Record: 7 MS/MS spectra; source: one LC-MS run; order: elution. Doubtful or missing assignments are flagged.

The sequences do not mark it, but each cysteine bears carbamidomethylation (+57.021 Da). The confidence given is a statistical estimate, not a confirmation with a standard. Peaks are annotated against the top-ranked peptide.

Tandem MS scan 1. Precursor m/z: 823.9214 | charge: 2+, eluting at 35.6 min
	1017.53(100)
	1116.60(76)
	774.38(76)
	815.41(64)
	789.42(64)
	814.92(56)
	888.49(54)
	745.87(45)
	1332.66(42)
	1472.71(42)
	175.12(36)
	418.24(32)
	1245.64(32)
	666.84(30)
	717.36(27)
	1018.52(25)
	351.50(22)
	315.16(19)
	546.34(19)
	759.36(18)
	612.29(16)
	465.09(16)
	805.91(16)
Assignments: no assignments
ID: no reliable match

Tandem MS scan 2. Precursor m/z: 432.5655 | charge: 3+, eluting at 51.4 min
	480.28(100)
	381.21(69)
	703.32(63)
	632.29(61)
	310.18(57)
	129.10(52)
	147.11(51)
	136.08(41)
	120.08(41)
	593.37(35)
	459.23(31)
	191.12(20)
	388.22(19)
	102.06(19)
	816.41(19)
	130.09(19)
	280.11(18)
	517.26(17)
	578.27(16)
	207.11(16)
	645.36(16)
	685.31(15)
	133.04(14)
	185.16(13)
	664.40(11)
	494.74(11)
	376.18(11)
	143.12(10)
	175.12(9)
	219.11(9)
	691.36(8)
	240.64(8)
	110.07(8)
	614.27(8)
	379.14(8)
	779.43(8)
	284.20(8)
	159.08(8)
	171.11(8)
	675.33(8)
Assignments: no assignments
ID: none found

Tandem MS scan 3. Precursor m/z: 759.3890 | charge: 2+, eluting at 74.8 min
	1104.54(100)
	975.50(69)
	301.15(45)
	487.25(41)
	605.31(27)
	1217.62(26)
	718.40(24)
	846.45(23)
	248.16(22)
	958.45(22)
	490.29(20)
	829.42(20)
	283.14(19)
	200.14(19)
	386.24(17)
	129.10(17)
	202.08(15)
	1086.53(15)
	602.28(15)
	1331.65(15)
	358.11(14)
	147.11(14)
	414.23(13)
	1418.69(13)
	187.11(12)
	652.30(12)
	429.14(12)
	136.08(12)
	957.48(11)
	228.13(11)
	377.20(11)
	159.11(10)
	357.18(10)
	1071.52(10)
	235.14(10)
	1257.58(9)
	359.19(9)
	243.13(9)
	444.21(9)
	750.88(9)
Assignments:
| m/z | ion |
|---|---|
| 147.11 | y1 +K |
| 248.16 | y2 +T |
| 377.20 | y3 +E |
| 605.31 | y5 +D[+14.0157]V |
| 718.40 | y6 +L |
| 846.45 | y7 +Q |
| 975.50 | y8 +E |
| 1104.54 | y9 +E |
| 1217.62 | y10 +L |
| 1331.65 | y11 +N |
| 1418.69 | y12 +S |
| 187.11 | b2 +VS |
| 301.15 | b3 +N |
| 414.23 | b4 +L |
| 129.10 | y1-H2O |
| 359.19 | y3-H2O |
| 1086.53 | y9-H2O |
| 283.14 | b3-H2O |
| 159.11 | a2 |
| 386.24 | a4 |
| 750.88 | precursor-NH3++ |
| 200.14 | internal NL-CO |
| 202.08 | internal SN |
| 228.13 | internal NL |
| 243.13 | internal LE |
| 357.18 | internal NLE |
| 444.21 | internal SNLE |
ID: VSNLEEQLD[+14.0157]VETK [0.65]; or another sequence or form [0.35]

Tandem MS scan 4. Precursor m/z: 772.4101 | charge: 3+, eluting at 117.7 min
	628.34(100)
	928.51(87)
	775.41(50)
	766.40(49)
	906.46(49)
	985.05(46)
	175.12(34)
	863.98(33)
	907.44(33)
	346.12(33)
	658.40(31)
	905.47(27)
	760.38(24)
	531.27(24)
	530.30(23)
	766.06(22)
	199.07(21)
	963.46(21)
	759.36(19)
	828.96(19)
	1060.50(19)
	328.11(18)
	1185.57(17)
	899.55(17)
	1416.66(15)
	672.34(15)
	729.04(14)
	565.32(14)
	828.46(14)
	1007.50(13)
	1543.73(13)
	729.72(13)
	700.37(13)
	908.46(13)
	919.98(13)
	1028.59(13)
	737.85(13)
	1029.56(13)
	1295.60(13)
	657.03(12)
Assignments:
| m/z | ion |
|---|---|
| 175.12 | y1 +R |
| 530.30 | y4 +NQI |
| 658.40 | y5 +K |
| 899.55 | y7 +QL |
| 1028.59 | y8 +E |
| 565.32 | y9++ +T |
| 828.46 | y13++ |
| 863.98 | y14++ +A |
| 928.51 | y15++ +E |
| 985.05 | y16++ +L |
| 919.98 | y15-NH3++ |
| 908.46 | b8-H2O |
| 828.96 | y13++ isotope |
ID: NNDLEALRQETEQLKNQIR via the M+3 peak [0.95]
Mods: none

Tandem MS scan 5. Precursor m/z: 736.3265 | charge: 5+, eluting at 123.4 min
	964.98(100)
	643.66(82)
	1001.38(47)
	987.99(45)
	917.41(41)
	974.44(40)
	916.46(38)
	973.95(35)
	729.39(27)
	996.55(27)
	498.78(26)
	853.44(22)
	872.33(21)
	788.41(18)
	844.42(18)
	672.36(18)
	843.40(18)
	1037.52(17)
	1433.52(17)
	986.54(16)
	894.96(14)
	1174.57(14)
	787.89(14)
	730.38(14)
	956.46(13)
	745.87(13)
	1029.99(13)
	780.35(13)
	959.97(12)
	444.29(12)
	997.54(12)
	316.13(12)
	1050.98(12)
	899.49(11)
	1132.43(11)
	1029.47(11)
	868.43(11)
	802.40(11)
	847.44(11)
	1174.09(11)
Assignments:
| m/z | ion |
|---|---|
| 745.87 | y12++ |
| 802.40 | y13++ +I |
| 916.46 | y15++ +PM |
| 964.98 | y16++ +P |
| 643.66 | y16+++ |
| 872.33 | b7 |
| 1001.38 | b8 +E |
| 1132.43 | b9 +M |
| 1433.52 | b12 +DGE |
| 956.46 | y16-NH3++ |
ID: KPDDWDDEMDGEWEPPMIDNPEYKGEWKPK via the M+1 peak [0.90]
Mods: none

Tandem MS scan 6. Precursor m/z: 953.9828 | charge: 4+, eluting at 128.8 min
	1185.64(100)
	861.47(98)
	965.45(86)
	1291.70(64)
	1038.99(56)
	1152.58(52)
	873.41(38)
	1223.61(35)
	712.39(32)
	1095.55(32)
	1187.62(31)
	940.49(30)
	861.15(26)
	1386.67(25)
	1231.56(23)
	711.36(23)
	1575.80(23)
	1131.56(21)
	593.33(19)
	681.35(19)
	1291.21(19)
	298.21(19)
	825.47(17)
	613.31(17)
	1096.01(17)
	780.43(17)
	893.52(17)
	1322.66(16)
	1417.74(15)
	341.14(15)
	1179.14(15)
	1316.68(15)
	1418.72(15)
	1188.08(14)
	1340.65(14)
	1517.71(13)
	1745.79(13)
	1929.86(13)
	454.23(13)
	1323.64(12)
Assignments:
| m/z | ion |
|---|---|
| 1095.55 | y9 |
| 1152.58 | y10 +G |
| 1223.61 | y11 +A |
| 1386.67 | y12 +Y |
| 1517.71 | y13 +M |
| 1745.79 | y15 +PM |
| 873.41 | y15++ |
| 1929.86 | y17 +PS |
| 965.45 | y17++ |
| 1038.99 | y18++ +F |
| 1322.66 | b12-H2O |
| 1323.64 | b12-NH3 |
| 298.21 | internal LAI |
| 613.31 | internal PDSTVL |
ID: ILEEKVLDPDSTVLAIFPSPMMYAGPTEVQWHAK [0.60]; or another sequence or form [0.40]

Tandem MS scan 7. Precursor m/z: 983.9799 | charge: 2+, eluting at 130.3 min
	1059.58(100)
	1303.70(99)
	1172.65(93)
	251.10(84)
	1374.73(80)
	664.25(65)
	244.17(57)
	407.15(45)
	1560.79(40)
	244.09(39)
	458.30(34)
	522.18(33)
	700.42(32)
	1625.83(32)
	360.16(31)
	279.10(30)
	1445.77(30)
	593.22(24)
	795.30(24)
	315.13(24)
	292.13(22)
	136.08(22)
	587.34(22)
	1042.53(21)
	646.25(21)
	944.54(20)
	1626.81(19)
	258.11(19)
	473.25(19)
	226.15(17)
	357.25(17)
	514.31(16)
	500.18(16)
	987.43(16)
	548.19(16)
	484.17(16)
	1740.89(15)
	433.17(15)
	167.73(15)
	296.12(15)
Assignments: no assignments
ID: unknown

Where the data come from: The protein sample was treated with trypsin for digestion. Precursors were fragmented using HCD; instrument: Q Exactive HF.